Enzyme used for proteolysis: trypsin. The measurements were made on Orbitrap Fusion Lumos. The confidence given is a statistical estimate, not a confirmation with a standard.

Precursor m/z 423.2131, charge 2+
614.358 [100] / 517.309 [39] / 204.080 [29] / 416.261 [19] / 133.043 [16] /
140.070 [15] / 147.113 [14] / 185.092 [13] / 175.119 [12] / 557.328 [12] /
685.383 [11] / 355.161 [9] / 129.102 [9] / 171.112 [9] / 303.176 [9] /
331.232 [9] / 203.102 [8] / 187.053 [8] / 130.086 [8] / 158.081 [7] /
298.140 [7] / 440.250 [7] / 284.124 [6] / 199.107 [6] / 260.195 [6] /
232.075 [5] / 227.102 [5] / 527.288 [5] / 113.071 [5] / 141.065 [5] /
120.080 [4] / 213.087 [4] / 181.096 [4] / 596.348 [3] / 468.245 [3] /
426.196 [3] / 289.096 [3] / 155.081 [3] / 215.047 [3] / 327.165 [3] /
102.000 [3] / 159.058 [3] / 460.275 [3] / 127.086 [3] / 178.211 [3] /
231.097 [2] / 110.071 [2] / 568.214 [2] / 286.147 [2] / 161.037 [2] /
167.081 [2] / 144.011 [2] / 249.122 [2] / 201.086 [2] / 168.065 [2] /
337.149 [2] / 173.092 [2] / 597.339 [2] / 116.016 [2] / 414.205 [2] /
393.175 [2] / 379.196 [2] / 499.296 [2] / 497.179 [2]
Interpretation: C[Carbamidomethyl]AGPEALK
Certainty: 0.99
Chemical formula: C35H60N10O12S | Monoisotopic mass: 844.4113 Da | Precursor mass error: +0.4 ppm | Intensity explained: 55% | Cleavages seen: 7 of 7 | Residues whose order the peaks leave open: none
Peak assignments:
mz,ion
147.11,y1
260.20,y2
331.23,y3
460.28,y4
557.33,y5
614.36,y6
685.38,y7
232.08,b2
289.10,b3
129.10,y1-H2O
130.09,y1-NH3
596.35,y6-H2O
497.18,b5-H2O
568.21,b6-H2O
133.04,a1
204.08,a2
414.21,precursor-H2O²⁺
127.09,internal GP-CO
155.08,internal GP
173.09,internal EA-CO
199.11,internal PE-CO
201.09,internal EA
227.10,internal PE
284.12,internal GPE
298.14,internal PEA
355.16,internal AGPE